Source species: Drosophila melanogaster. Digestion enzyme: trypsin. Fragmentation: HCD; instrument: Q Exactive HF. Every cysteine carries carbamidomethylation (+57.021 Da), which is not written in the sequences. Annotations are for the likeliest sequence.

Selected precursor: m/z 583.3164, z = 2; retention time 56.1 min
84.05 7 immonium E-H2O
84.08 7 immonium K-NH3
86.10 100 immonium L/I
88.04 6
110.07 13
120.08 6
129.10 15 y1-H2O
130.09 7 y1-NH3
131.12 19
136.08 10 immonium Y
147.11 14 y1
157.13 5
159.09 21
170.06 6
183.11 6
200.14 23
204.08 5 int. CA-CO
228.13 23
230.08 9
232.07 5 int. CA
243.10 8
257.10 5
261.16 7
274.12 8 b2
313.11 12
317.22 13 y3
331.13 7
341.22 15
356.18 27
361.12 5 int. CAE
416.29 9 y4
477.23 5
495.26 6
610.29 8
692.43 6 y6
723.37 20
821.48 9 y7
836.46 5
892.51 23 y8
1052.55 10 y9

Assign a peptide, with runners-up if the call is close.
ICAEYIVGLK
Reliability: confident, 99%
Probable second peptide in the scan: DNTILDSFNK (2+), giving b2 (230.08), y2 (261.16), b3 (331.13), y4 (495.26), y5 (610.29), y6 (723.37), y7 (836.46)